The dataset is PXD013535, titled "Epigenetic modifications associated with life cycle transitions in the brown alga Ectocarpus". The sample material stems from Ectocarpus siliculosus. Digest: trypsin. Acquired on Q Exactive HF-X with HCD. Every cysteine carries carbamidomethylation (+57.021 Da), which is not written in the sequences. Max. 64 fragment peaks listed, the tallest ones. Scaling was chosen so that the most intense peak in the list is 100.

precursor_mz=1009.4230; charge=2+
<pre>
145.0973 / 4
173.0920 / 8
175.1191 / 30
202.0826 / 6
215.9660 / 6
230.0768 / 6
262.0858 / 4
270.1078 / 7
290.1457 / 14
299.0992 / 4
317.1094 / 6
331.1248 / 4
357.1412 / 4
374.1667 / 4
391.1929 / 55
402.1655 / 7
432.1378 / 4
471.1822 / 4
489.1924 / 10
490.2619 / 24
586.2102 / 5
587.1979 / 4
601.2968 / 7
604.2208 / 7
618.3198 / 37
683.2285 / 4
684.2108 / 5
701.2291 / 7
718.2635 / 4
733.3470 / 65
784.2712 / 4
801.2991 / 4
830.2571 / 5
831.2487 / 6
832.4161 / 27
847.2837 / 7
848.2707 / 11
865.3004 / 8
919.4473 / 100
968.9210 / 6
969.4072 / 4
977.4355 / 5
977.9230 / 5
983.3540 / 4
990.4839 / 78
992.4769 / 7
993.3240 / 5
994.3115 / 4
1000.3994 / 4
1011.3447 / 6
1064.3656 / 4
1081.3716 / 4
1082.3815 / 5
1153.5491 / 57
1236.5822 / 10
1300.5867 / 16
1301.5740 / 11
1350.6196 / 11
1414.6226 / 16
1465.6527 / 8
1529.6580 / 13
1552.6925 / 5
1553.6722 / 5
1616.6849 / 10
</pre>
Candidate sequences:
1. ATDNSDNM(+15.99)YASVDQVTDR	99%
Theoretical neutral mass: 2016.8331 Da
Protein: Ribosomal protein rpS22, plastidal (rps22, D8LG85)
Residues: 134-151
Neutral mass: 2016.831 Da
Ions assigned: 175.1191: y1 +R, 290.1457: y2 +D, 391.1929: y3 +T, 490.2619: y4 +V, 618.3198: y5 +Q, 733.3470: y6 +D, 832.4161: y7 +V, 919.4473: y8 +S, 990.4839: y9 +A, 1153.5491: y10 +Y, 1300.5867: y11 +M(+15.99), 1414.6226: y12 +N, 1529.6580: y13 +D, 1616.6849: y14 +S, 173.0920: b2 +AT, 402.1655: b4 +DN, 489.1924: b5 +S, 604.2208: b6 +D, 718.2635: b7 +N, 865.3004: b8 +M(+15.99), 374.1667: y3-NH3, 601.2968: y5-NH3, 1236.5822: y11-CH4SO, 1350.6196: y12-CH4SO, 1465.6527: y13-CH4SO, 1552.6925: y14-CH4SO, 270.1078: b3-H2O, 471.1822: b5-H2O, 586.2102: b6-H2O, 587.1979: b6-NH3, 801.2991: b8-CH4SO, 847.2837: b8-H2O, 848.2707: b8-NH3, 1011.3447: b9-NH3, 1082.3815: b10-NH3, 145.0973: a2, 202.0826: internal-NS, 230.0768: internal-DN, 262.0858: internal-NM(+15.99), 299.0992: internal-DNS-H2O, 317.1094: internal-DNS, 331.1248: internal-TDN, 432.1378: internal-DNSD